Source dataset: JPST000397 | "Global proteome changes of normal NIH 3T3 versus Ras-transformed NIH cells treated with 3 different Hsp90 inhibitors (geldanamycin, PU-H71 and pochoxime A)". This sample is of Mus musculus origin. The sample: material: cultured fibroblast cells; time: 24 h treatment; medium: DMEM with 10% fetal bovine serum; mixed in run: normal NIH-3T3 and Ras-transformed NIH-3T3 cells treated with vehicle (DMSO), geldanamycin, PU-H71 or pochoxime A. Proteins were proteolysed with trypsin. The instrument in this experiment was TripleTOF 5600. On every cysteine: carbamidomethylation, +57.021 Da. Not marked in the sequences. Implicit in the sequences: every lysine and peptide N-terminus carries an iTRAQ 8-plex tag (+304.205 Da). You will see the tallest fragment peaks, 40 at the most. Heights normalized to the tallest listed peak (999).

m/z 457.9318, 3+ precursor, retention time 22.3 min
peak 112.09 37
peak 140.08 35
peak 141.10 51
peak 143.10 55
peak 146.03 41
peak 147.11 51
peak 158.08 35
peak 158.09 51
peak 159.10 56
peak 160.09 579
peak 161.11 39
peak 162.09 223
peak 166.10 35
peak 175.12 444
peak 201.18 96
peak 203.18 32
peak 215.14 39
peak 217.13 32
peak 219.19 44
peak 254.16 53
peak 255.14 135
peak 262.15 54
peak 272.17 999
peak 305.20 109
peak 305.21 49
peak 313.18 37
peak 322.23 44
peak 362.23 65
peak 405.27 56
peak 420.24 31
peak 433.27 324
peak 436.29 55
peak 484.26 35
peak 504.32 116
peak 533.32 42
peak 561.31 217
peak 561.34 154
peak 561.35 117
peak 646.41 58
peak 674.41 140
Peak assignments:
* 175.12 = y(1)
* 272.17 = y(2)
* 484.26 = y(4)
* 433.27 = b(1)
* 504.32 = b(2)
* 561.34 = b(3)
* 674.41 = b(4)
* 254.16 = y(2)-H2O
* 255.14 = y(2)-NH3
* 405.27 = a(1)
* 215.14 = int. LT
* 305.21 = whole tag
Assignment: QAGLLTPDPR
Confidence: 99%
Chemical formula: C53[13C]7H102N17[15N]O18
Precursor error: -6.5 ppm
Backbone bonds with an ion: 7 of 9
Protein: Small ribosomal subunit protein uS9m (Mrps9, Q9D7N3)
Protein positions: 360-369
Protein's organism: Mus musculus